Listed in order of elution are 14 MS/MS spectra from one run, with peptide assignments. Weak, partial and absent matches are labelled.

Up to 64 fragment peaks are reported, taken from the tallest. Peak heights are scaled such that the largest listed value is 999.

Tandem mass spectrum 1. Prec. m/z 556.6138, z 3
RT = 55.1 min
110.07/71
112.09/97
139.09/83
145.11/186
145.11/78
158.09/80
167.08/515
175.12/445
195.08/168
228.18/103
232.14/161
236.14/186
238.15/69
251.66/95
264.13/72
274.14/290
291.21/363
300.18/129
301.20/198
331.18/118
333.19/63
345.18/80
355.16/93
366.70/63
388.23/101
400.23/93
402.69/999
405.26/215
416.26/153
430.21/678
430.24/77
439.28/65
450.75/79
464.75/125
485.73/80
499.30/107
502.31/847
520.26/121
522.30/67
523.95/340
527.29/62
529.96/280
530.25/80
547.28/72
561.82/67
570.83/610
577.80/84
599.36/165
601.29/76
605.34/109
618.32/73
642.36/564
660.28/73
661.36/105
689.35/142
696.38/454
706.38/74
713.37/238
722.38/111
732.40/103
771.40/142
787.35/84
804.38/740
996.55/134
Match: [+144.1021]-SES[+79.9663]PK[+144.1021]EPEQLR [0.99]
Molecular formula: C62[13C]6H115N18[15N]2O26P
Intensity explained: 34%
Source protein: Heterogeneous nuclear ribonucleoprotein A1 (Hnrnpa1, P49312)
Observed mass: 1666.820 Da
Peaks accounted for: {"175.12": "y1", "416.26": "y3", "642.36": "y5", "771.40": "y6", "522.30": "y7^2+", "570.83": "y8^2+", "232.14": "b1", "158.09": "y1-NH3", "527.29": "y4-H2O", "561.82": "y8-H2O^2+", "605.34": "y9-H3PO4^2+", "430.21": "b3-H3PO4", "400.23": "b5-H3PO4^2+", "464.75": "b6-H3PO4^2+", "577.80": "b8-H3PO4^2+", "333.19": "a2", "523.95": "prec-H3PO4^3+", "355.16": "int PEQ", "499.30": "int PK[+144.1021]E", "112.09": "immonium R-NH3", "145.11": "intact tag"}

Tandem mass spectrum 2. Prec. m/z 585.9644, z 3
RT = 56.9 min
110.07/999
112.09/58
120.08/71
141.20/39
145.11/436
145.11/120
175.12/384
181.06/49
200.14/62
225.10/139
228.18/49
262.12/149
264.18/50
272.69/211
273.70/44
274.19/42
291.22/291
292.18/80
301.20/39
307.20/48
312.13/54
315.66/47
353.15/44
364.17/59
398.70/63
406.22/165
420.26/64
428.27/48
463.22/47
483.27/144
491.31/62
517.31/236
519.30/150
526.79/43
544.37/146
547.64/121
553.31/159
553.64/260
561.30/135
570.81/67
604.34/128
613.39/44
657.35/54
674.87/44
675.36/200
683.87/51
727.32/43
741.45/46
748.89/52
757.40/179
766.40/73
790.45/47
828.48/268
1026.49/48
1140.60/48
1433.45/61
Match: [+144.1021]-FNLSSHSQS[+79.9663]PK[+144.1021]R [0.99]
Molecular formula: C67[13C]6H119N22[15N]2O24P
Intensity explained: 62%
Source protein: Anaphase-promoting complex subunit 1 (Anapc1, P53995)
Observed mass: 1754.871 Da
Peaks accounted for: {"175.12": "y1", "544.37": "y3", "272.69": "y3^2+", "292.18": "b1", "406.22": "b2", "519.30": "b3", "613.39": "y4-H3PO4", "307.20": "y4-H3PO4^2+", "741.45": "y5-H3PO4", "828.48": "y6-H3PO4", "483.27": "y7-H3PO4^2+", "526.79": "y8-H3PO4^2+", "683.87": "y11-H3PO4^2+", "675.36": "b5-H2O", "264.18": "a1", "491.31": "a3", "553.31": "prec-H3PO4^3+", "225.10": "int SH", "312.13": "int SSH", "110.07": "immonium H", "112.09": "immonium R-NH3", "120.08": "immonium F", "145.11": "intact tag", "553.64": "prec-H3PO4^3+ isotope"}

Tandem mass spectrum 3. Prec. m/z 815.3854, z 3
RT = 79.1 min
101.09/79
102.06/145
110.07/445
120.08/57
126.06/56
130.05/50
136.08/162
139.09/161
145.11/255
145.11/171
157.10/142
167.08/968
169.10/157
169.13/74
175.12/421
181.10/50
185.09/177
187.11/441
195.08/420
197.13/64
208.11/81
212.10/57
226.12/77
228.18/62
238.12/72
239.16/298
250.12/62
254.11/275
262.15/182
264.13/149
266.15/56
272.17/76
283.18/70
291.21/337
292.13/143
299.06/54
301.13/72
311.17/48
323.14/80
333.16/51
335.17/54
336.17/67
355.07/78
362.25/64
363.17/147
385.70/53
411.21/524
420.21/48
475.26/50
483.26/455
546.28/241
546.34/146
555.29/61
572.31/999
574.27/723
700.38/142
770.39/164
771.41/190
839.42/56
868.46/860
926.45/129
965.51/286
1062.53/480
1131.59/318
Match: [+144.1021]-EHYPVSSPSSPS[+79.9663]PPAQPGGVSR [0.40] / [+144.1021]-EHYPVS[+79.9663]SPSSPSPPAQPGGVSR [0.25] / [+144.1021]-EHYPVSSPSS[+79.9663]PSPPAQPGGVSR [0.15] / [+144.1021]-EHYPVSS[+79.9663]PSSPSPPAQPGGVSR [0.15]
Localization is not certain.
Source protein: Ankyrin repeat domain-containing protein 17 (Ankrd17, Q99NH0)
Observed mass: 2443.134 Da
Peaks accounted for, taking the likeliest candidate: {"175.12": "y1", "262.15": "y2", "475.26": "y5", "572.31": "y6", "700.38": "y7", "771.41": "y8", "868.46": "y9", "965.51": "y10", "483.26": "y10^2+", "411.21": "b2", "574.27": "b3", "336.17": "b4^2+", "770.39": "b5", "385.70": "b5^2+", "555.29": "y6-NH3", "1131.59": "y12-H3PO4", "839.42": "b6-H2O", "420.21": "b6-H2O^2+", "926.45": "b7-H2O", "546.28": "a3", "157.10": "int GV", "167.08": "int SP-H2O", "169.10": "int PA", "169.13": "int PV-CO", "185.09": "int SP", "187.11": "int VS", "197.13": "int PV", "212.10": "int PGG", "226.12": "int QP", "266.15": "int PPA", "301.13": "int HY", "311.17": "int PGGV", "102.06": "immonium E", "110.07": "immonium H", "136.08": "immonium Y", "145.11": "intact tag"}

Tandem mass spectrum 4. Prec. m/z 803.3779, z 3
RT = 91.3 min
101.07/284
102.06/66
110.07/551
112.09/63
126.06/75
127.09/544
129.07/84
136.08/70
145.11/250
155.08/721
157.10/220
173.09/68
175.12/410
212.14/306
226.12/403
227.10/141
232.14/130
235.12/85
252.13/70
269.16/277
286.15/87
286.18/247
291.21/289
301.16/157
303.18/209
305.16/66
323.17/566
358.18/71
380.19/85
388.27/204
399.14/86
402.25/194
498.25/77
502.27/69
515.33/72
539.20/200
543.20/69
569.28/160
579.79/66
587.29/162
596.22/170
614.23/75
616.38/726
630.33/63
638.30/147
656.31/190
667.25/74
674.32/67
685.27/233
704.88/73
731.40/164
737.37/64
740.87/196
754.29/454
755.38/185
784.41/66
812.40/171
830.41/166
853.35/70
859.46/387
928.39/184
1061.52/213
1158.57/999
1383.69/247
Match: [+144.1021]-SS[+79.9663]GTGASVGPPQPSDQDTLVQR [0.95]
Molecular formula: C93[13C]3H159N29[15N]O40P
Intensity explained: 72%
Source protein: PDZ and LIM domain protein 5 (Pdlim5, Q8CI51)
Observed mass: 2407.112 Da
Peaks accounted for: {"175.12": "y1", "303.18": "y2", "402.25": "y3", "515.33": "y4", "616.38": "y5", "731.40": "y6", "859.46": "y7", "1061.52": "y9", "1158.57": "y10", "579.79": "y10^2+", "1383.69": "y12", "740.87": "y13^2+", "232.14": "b1", "399.14": "b2", "614.23": "b5", "685.27": "b6", "928.39": "b9", "286.15": "y2-NH3", "301.16": "b2-H3PO4", "358.18": "b3-H3PO4", "539.20": "b4-H2O", "596.22": "b5-H2O", "587.29": "b6-H3PO4", "667.25": "b6-H2O", "674.32": "b7-H3PO4", "754.29": "b7-H2O", "853.35": "b8-H2O", "830.41": "b9-H3PO4", "127.09": "int GP-CO", "129.07": "int GA", "155.08": "int GP", "157.10": "int VG", "226.12": "int PQ", "252.13": "int GPP", "323.17": "int PPQ", "380.19": "int GPPQ", "543.20": "int PSDQD", "101.07": "immonium Q", "112.09": "immonium R-NH3", "145.11": "intact tag"}

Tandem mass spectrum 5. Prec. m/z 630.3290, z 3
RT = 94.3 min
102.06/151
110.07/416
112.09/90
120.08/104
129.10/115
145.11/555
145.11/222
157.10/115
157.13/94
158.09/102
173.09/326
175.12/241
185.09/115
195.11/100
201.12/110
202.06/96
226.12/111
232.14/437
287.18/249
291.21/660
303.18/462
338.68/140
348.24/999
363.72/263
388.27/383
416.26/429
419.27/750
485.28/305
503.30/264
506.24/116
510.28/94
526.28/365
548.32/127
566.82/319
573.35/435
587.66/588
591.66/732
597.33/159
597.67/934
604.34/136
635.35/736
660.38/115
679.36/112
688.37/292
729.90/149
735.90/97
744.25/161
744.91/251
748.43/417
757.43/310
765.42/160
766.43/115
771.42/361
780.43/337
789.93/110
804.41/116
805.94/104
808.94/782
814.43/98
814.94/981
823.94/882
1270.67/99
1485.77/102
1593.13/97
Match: [+144.1021]-SALSSS[+79.9663]LRDLSEAGK[+144.1021] [0.55] / [+144.1021]-SALSS[+79.9663]SLRDLSEAGK[+144.1021] [0.40]
Localization is not certain.
Source protein: IQ motif and SEC7 domain-containing protein 1 (Iqsec1, Q8R0S2)
Observed mass: 1887.965 Da
Peaks accounted for, taking the likeliest candidate: {"291.21": "y1", "348.24": "y2", "419.27": "y3", "548.32": "y4", "635.35": "y5", "748.43": "y6", "510.28": "y8^2+", "566.82": "y9^2+", "232.14": "b1", "303.18": "b2", "416.26": "b3", "503.30": "b4", "688.37": "y12-H3PO4^2+", "744.91": "y13-H3PO4^2+", "780.43": "y14-H3PO4^2+", "485.28": "b4-H2O", "388.27": "a3", "597.67": "prec-H3PO4^3+", "201.12": "int LS", "102.06": "immonium E", "112.09": "immonium R-NH3", "145.11": "intact tag"}

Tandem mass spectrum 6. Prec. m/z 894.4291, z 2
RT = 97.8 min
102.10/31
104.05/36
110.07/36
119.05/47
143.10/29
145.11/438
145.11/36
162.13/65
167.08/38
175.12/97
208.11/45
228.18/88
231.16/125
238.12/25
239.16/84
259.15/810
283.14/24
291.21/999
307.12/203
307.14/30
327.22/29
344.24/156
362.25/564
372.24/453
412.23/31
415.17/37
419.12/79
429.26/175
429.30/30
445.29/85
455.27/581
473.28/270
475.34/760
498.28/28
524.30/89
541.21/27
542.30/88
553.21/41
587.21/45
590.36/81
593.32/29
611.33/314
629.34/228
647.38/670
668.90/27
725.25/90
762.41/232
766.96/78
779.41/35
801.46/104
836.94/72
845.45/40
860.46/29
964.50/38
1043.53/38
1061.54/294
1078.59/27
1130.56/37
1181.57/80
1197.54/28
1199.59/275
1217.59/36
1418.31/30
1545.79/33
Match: [+144.1021]-NIS[+79.9663]K[+144.1021]S[+79.9663]M[+15.9949]GMLAK[+144.1021] [0.80] / [+144.1021]-NIS[+79.9663]K[+144.1021]S[+79.9663]MGM[+15.9949]LAK[+144.1021] [0.15]
Localization is not certain.
Source protein: Cytochrome P450 2C70 (Cyp2c70, Q91W64)
Observed mass: 1786.844 Da
Peaks accounted for, taking the likeliest candidate: {"291.21": "y1", "362.25": "y2", "475.34": "y3", "259.15": "b1", "372.24": "b2", "231.16": "a1", "344.24": "a2", "104.05": "immonium M", "145.11": "intact tag"}

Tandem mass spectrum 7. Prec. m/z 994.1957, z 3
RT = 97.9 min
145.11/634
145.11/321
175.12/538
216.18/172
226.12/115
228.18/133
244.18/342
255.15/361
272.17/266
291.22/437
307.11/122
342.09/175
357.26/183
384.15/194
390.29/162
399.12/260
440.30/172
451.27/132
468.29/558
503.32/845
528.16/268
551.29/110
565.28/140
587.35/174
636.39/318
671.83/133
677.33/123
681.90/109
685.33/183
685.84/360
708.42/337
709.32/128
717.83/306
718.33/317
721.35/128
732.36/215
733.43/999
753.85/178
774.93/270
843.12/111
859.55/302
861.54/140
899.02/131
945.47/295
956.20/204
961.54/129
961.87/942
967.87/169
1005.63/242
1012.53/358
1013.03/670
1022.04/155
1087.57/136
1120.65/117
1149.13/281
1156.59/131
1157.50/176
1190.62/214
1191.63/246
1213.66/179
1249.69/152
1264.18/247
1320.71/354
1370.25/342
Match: [+144.1021]-VITEK[+144.1021]PSVQTQRAS[+79.9663]LLESSAAGSPR [0.50] / [+144.1021]-VITEK[+144.1021]PS[+79.9663]VQTQRASLLESSAAGSPR [0.35] / [+144.1021]-VITEK[+144.1021]PSVQT[+79.9663]QRASLLESSAAGSPR [0.05]
Localization is not certain.
Source protein: A-kinase anchor protein 5 (Akap5, D3YVF0)
Observed mass: 2979.565 Da
Peaks accounted for, taking the likeliest candidate: {"175.12": "y1", "272.17": "y2", "732.36": "y8", "1087.57": "y11", "244.18": "b1", "357.26": "b2", "587.35": "b4", "859.55": "b5", "255.15": "y2-NH3", "1156.59": "y12-H3PO4", "1012.53": "y20-H3PO4^2+", "440.30": "b3-H2O", "216.18": "a1", "961.54": "prec-H3PO4^3+", "145.11": "intact tag", "1013.03": "y20-H3PO4^2+ isotope"}

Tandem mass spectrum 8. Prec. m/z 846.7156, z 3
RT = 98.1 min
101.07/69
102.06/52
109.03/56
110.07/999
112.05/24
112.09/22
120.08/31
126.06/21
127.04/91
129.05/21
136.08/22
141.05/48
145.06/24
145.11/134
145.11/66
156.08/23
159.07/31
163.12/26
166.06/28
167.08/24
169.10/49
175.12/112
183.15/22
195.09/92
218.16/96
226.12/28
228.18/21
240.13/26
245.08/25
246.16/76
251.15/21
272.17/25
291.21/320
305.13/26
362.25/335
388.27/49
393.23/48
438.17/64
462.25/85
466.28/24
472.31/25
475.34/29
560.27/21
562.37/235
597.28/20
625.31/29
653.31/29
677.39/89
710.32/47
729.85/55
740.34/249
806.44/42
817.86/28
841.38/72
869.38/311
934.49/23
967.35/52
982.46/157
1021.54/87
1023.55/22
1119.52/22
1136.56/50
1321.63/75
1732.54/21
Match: [+144.1021]-TFS[+79.9663]YDEIHGQDSGAEDSIAK[+144.1021] [0.99]
Molecular formula: C100[13C]6H161N26[15N]2O42P
Intensity explained: 80%
Source protein: Chromosome-associated kinesin KIF4 (Kif4, P33174)
Observed mass: 2537.125 Da
Peaks accounted for: {"291.21": "y1", "362.25": "y2", "475.34": "y3", "562.37": "y4", "677.39": "y5", "806.44": "y6", "934.49": "y8", "1021.54": "y9", "1136.56": "y10", "1321.63": "y12", "729.85": "y13^2+", "246.16": "b1", "393.23": "b2", "967.35": "b6", "462.25": "b3-H3PO4", "625.31": "b4-H3PO4", "740.34": "b5-H3PO4", "869.38": "b6-H3PO4", "982.46": "b7-H3PO4", "1119.52": "b8-H3PO4", "560.27": "b8-H3PO4^2+", "710.32": "b11-H3PO4^2+", "817.86": "b14-H3PO4^2+", "218.16": "a1", "145.06": "int SG", "195.09": "int HG", "245.08": "int DE", "251.15": "int IH", "438.17": "int HGQD", "101.07": "immonium Q", "102.06": "immonium E", "110.07": "immonium H", "120.08": "immonium F", "136.08": "immonium Y", "145.11": "intact tag"}

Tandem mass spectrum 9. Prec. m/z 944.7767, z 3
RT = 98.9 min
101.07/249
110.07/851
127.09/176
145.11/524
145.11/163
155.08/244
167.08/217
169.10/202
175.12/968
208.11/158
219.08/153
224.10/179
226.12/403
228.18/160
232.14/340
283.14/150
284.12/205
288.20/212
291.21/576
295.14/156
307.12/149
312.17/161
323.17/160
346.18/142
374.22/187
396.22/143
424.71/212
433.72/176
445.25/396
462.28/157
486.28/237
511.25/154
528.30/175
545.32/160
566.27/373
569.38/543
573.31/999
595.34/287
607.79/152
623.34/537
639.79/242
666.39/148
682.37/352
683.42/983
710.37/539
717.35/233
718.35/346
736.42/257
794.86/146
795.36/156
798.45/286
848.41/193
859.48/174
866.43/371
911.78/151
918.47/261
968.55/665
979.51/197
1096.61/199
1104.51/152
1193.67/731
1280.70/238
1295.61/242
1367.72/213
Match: [+144.1021]-TQAQHSS[+79.9663]PGEM[+15.9949]ASSPQGLDNPALLR [0.60] / [+144.1021]-TQAQHS[+79.9663]SPGEM[+15.9949]ASSPQGLDNPALLR [0.40]
Localization is not certain.
Source protein: Protein DDI1 homolog 2 (Ddi2, A2ADY9)
Observed mass: 2831.308 Da
Peaks accounted for, taking the likeliest candidate: {"175.12": "y1", "288.20": "y2", "569.38": "y5", "683.42": "y6", "798.45": "y7", "968.55": "y9", "1096.61": "y10", "1193.67": "y11", "1280.70": "y12", "1367.72": "y13", "374.22": "b2", "445.25": "b3", "573.31": "b4", "710.37": "b5", "666.39": "y6-NH3", "866.43": "b7-H3PO4", "433.72": "b7-H3PO4^2+", "545.32": "a4", "682.37": "a5", "127.09": "int PG-CO", "155.08": "int PG", "169.10": "int PA", "219.08": "int M[+15.9949]A", "226.12": "int PQ", "283.14": "int PQG", "284.12": "int PGE", "396.22": "int PQGL", "511.25": "int PQGLD", "101.07": "immonium Q", "110.07": "immonium H", "145.11": "intact tag"}

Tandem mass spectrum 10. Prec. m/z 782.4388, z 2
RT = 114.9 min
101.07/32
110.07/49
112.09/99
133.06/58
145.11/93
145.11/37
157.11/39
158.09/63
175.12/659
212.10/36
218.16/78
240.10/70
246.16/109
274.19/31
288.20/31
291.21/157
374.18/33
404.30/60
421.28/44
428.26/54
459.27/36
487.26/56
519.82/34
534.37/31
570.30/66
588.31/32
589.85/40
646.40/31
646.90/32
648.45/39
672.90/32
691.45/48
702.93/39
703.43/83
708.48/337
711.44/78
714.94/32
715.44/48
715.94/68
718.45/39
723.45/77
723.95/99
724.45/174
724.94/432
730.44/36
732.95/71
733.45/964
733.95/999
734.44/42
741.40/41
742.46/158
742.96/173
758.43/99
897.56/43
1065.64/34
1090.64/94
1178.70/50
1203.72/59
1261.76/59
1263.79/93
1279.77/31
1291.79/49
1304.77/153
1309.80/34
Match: [+144.1021]-TLS[+79.9663]SSRPPLLLR [0.85]
Molecular formula: C63[13C]3H119N19[15N]O21P
Intensity explained: 56%
Source protein: Eukaryotic elongation factor 2 kinase (Eef2k, O08796)
Observed mass: 1562.863 Da
Peaks accounted for: {"175.12": "y1", "288.20": "y2", "708.48": "y6", "519.82": "y9^2+", "246.16": "b1", "157.11": "y1-H2O", "158.09": "y1-NH3", "691.45": "y6-NH3", "428.26": "b3-H3PO4", "758.43": "b6-H3PO4", "1178.70": "b10-H3PO4", "589.85": "b10-H3PO4^2+", "1291.79": "b11-H3PO4", "646.40": "b11-H3PO4^2+", "218.16": "a1", "733.45": "prec-H3PO4^2+", "421.28": "int PPLL", "534.37": "int PPLLL", "112.09": "immonium R-NH3", "145.11": "intact tag", "646.90": "b11-H3PO4^2+ isotope", "733.95": "prec-H3PO4^2+ isotope"}

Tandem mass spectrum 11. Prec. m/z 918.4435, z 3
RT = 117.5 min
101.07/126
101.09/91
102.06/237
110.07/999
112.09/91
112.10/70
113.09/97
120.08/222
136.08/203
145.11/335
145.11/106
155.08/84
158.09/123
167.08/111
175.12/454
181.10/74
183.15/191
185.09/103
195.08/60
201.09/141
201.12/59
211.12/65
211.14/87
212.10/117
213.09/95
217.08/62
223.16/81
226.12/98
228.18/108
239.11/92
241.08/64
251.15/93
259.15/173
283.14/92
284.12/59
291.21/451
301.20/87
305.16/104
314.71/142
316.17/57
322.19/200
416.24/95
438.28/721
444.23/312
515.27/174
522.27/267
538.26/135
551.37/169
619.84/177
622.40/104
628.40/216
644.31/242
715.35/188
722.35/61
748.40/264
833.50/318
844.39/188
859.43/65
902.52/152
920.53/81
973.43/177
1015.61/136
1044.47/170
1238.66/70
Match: [+144.1021]-NGQAEAEEATEQTHIS[+79.9663]PNAIFK[+144.1021] [0.98]
Molecular formula: C109[13C]6H182N31[15N]2O43P
Intensity explained: 60%
Source protein: Transcription factor SOX-9 (Sox9, Q04887)
Observed mass: 2752.309 Da
Peaks accounted for: {"291.21": "y1", "438.28": "y2", "551.37": "y3", "622.40": "y4", "833.50": "y6", "259.15": "b1", "316.17": "b2", "444.23": "b3", "515.27": "b4", "644.31": "b5", "715.35": "b6", "844.39": "b7", "973.43": "b8", "1044.47": "b9", "902.52": "y7-H3PO4", "1015.61": "y8-H3PO4", "416.24": "a3", "201.09": "int AE", "211.12": "int TH-CO", "212.10": "int PN", "223.16": "int HI-CO", "239.11": "int TH", "251.15": "int HI", "283.14": "int PNA", "101.07": "immonium Q", "102.06": "immonium E", "110.07": "immonium H", "120.08": "immonium F", "145.11": "intact tag"}

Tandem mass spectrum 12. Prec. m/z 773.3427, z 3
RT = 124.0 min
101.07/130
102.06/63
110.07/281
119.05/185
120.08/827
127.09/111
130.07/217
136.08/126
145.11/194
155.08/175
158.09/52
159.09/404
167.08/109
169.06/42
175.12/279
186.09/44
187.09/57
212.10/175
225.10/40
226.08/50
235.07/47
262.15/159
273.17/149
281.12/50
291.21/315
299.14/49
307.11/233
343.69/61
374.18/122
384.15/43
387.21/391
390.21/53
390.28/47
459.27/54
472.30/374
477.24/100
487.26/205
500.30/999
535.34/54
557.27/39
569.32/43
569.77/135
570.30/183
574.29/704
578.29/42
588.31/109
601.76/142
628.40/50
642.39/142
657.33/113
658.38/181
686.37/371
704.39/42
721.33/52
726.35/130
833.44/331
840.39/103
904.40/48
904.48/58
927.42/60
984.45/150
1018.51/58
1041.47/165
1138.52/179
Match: [+144.1021]-QNLWFANPGGSNS[+79.9663]M[+15.9949]PSQSR [0.85] / [+144.1021]-QNLWFANPGGS[+79.9663]NSM[+15.9949]PSQSR [0.10]
Localization is not certain.
Molecular formula: C92[13C]3H145N29[15N]O34PS
Intensity explained: 63%
Source protein: Protein Smaug homolog 2 (Samd4b, Q80XS6)
Observed mass: 2317.006 Da
Peaks accounted for, taking the likeliest candidate: {"175.12": "y1", "262.15": "y2", "390.21": "y3", "477.24": "y4", "574.29": "y5", "721.33": "y6", "273.17": "b1", "387.21": "b2", "500.30": "b3", "686.37": "b4", "833.44": "b5", "904.48": "b6", "1018.51": "b7", "158.09": "y1-NH3", "557.27": "y5-NH3", "657.33": "y6-CH4SO", "904.40": "y8-H3PO4", "601.76": "y12-H3PO4^2+", "472.30": "a3", "658.38": "a4", "127.09": "int PG-CO", "155.08": "int PG", "186.09": "int AN", "212.10": "int NP", "299.14": "int PGGS", "101.07": "immonium Q", "120.08": "immonium F", "159.09": "immonium W", "145.11": "intact tag"}

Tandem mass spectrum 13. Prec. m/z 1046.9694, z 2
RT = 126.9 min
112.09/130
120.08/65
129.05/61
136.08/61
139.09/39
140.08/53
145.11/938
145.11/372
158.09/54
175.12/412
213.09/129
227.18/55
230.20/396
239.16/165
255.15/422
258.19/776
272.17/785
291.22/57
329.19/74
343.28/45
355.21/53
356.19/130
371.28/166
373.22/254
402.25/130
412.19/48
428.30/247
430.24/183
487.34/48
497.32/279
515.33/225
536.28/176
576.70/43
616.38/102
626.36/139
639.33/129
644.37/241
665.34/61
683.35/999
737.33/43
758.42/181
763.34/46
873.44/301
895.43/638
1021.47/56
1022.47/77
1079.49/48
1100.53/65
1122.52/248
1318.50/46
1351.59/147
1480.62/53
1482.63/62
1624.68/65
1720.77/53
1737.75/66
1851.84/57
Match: [+144.1021]-LLGSENDTGS[+79.9663]PDFYTPR [0.95] / [+144.1021]-LLGSENDT[+79.9663]GSPDFYTPR [0.05]
Localization is not certain.
Molecular formula: C85[13C]3H134N22[15N]O34P
Intensity explained: 83%
Source protein: FERM domain-containing protein 4A (Frmd4a, Q8BIE6)
Observed mass: 2091.924 Da
Peaks accounted for, taking the likeliest candidate: {"175.12": "y1", "272.17": "y2", "373.22": "y3", "536.28": "y4", "683.35": "y5", "895.43": "y7", "258.19": "b1", "371.28": "b2", "428.30": "b3", "515.33": "b4", "644.37": "b5", "758.42": "b6", "873.44": "b7", "158.09": "y1-NH3", "255.15": "y2-NH3", "355.21": "y3-H2O", "356.19": "y3-NH3", "665.34": "y5-H2O", "1021.47": "y9-H3PO4", "1122.52": "y10-H3PO4", "1318.50": "y11-NH3", "1351.59": "y12-H3PO4", "1624.68": "y15-H3PO4", "497.32": "b4-H2O", "626.36": "b5-H2O", "1100.53": "b10-H3PO4", "230.20": "a1", "343.28": "a2", "487.34": "a4", "616.38": "a5", "213.09": "int PD", "412.19": "int FYT", "112.09": "immonium R-NH3", "120.08": "immonium F", "136.08": "immonium Y", "145.11": "intact tag"}

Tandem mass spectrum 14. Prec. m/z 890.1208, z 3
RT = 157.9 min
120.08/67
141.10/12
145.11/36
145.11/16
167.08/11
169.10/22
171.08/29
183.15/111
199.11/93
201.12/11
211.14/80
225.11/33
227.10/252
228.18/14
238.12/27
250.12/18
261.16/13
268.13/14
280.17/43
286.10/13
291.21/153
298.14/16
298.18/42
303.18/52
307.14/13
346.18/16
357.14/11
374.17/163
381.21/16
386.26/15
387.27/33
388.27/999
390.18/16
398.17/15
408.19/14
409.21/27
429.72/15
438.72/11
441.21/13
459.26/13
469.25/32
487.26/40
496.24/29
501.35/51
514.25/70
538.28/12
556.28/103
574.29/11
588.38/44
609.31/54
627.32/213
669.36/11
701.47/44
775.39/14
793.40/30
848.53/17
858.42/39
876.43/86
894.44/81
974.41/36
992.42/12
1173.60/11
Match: [+144.1021]-SAPSSAPST[+79.9663]PLSTDAPEFLSIPK[+144.1021] [0.50] / [+144.1021]-SAPSSAPS[+79.9663]TPLSTDAPEFLSIPK[+144.1021] [0.25] / [+144.1021]-SAPSS[+79.9663]APSTPLSTDAPEFLSIPK[+144.1021] [0.10]
Localization is not certain.
Source protein: Cytoplasmic phosphatidylinositol transfer protein 1 (Pitpnc1, Q8K4R4)
Observed mass: 2667.341 Da
Peaks accounted for, taking the likeliest candidate: {"291.21": "y1", "388.27": "y2", "501.35": "y3", "588.38": "y4", "701.47": "y5", "848.53": "y6", "303.18": "b2", "487.26": "b4", "574.29": "b5", "469.25": "b4-H2O", "556.28": "b5-H2O", "627.32": "b6-H2O", "992.42": "b9-H2O", "141.10": "int AP-CO", "169.10": "int AP", "183.15": "int PL-CO", "199.11": "int PE-CO", "201.12": "int LS", "211.14": "int PL", "227.10": "int PE", "261.16": "int FL", "280.17": "int PLS-H2O", "298.14": "int APE", "298.18": "int PLS", "374.17": "int PEF", "514.25": "int PLSTD", "120.08": "immonium F", "145.11": "intact tag"}

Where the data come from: Sample source (organism): Mus musculus. Recorded for this sample: material: primary astrocytes; extract: singly phosphorylated peptides; fraction: 2. The proteins were cleaved with trypsin. Instrument: Q Exactive.